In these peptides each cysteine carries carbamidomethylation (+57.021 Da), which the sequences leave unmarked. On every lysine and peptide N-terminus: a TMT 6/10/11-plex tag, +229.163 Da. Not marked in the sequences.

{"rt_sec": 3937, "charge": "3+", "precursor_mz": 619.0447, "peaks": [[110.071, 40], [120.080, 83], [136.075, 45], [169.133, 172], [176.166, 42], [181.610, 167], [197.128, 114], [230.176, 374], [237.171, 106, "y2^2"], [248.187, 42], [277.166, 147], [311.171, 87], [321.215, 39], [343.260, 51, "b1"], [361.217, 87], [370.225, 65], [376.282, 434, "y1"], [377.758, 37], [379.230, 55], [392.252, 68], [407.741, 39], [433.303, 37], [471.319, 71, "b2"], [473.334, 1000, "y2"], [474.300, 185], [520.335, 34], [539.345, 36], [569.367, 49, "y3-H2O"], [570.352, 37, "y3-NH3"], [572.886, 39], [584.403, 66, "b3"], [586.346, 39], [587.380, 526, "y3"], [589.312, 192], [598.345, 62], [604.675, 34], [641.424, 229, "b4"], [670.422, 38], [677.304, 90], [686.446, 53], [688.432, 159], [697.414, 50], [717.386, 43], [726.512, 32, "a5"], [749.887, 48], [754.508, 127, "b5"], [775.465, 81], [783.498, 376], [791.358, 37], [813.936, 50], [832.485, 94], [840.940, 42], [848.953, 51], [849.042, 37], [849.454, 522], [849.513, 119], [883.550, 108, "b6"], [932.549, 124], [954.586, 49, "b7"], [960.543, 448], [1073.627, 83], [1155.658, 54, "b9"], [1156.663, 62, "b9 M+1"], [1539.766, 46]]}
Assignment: LQLGIEASNINPK
Match probability: 0.99
Chemical formula: C77[13C]8H145N19[15N]2O24; Calculated mass: 1854.0980 Da; Precursor error: +7.7 ppm; Explained intensity: 38%; Bonds covered: 11 of 12; Protein's organism: Escherichia coli; Termini: one end was not made by the enzyme; Order not shown by the fragments: S8-N9

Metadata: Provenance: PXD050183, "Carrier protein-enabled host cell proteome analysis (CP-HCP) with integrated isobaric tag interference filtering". Sample from Escherichia coli. Sample details: strain: DH5-alpha; material: cell lysate digest; medium: LB broth. The protease here was trypsin. Mass spectrometer: Orbitrap Fusion. Fragmentation method: HCD.